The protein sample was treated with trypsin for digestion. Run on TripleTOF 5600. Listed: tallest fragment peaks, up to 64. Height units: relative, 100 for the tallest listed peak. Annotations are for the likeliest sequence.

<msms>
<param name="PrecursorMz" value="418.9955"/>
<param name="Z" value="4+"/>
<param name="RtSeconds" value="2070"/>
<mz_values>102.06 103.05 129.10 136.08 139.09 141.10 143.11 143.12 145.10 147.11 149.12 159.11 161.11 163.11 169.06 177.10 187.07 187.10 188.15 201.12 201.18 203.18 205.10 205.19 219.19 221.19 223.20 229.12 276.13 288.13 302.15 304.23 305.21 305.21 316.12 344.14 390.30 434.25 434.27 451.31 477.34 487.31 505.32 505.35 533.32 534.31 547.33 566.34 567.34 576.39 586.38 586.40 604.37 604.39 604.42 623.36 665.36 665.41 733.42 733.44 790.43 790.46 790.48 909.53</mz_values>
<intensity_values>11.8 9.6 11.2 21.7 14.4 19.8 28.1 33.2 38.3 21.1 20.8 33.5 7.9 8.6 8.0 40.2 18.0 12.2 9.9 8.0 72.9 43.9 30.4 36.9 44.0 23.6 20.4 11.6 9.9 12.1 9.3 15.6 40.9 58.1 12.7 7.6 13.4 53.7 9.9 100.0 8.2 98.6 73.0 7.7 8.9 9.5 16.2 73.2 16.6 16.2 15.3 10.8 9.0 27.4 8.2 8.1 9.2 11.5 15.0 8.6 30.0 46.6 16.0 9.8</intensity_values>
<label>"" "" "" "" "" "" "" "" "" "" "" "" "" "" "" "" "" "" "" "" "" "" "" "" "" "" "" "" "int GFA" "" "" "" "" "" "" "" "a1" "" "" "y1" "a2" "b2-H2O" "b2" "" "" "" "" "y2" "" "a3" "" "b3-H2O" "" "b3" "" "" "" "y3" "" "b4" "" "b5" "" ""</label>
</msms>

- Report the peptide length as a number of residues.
  The peptide is 10 residues long.

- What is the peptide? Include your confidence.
  [+304.2054]-LSVEGFAVDK[+304.2054]
P(correct): 99%

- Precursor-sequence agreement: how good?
  A theoretical m/z of 418.9987 puts the error at -7.6 ppm.

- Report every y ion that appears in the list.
  y1, y2 and y3.

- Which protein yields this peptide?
  Aminopeptidase (NPEPPS, A0ABI7XWW4), residues 854 to 863.

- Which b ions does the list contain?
  b2, b3, b4 and b5.